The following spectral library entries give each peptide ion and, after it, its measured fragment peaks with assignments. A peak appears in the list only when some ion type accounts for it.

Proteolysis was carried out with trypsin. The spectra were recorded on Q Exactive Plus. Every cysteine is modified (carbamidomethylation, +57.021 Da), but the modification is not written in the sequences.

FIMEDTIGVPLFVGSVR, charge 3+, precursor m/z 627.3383
(158.092; 14) y1-NH3; (175.118; 95) y1;
(183.148; 429) internal PL-CO; (187.143; 19) internal TI-CO;
(211.143; 290) internal PL; (215.137; 14) internal TI;
(217.080; 14) internal DT; (233.164; 316) a2;
(257.161; 13) y2-NH3; (261.090; 37) internal ME;
(261.159; 182) b2; (272.160; 13) internal TIG;
(304.163; 32) internal FVG; (328.110; 26) internal EDT-H2O;
(344.193; 14) y3-NH3; (346.125; 16) internal EDT;
(358.211; 131) internal PLF; (361.217; 38) y3;
(376.116; 89) internal MED; (387.189; 13) internal DTIG;
(400.226; 12) y4-H2O; (401.214; 50) y4-NH3;
(417.247; 14) internal LFVG; (418.239; 369) y4;
(437.760; 99) y8 2+; (457.280; 36) internal VPLF;
(477.163; 57) internal MEDT; (500.284; 20) y5-NH3;
(517.308; 394) y5; (521.240; 15) b4;
(636.266; 17) b5; (647.349; 15) y6-NH3;
(664.375; 879) y6; (719.306; 53) b6-H2O;
(737.312; 85) b6; (777.459; 326) y7;
(856.495; 17) y8-H2O; (857.482; 18) y8-NH3;
(874.511; 999) y8; (889.405; 42) b8-H2O;
(907.424; 57) b8; (988.474; 16) b9-H2O;
(1006.477; 16) b9; (1030.602; 102) y10
Certainty: confident

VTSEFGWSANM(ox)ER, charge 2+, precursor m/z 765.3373
(175.119; 370) y1; (183.113; 237) b2-H2O;
(201.123; 615) b2; (270.143; 253) b3-H2O;
(723.309; 999) y6; (902.412; 933) y8-CH4SO;
(909.397; 295) y7; (966.414; 880) y8;
(1049.479; 252) y9-CH4SO; (1113.478; 748) y9
Certainty: confident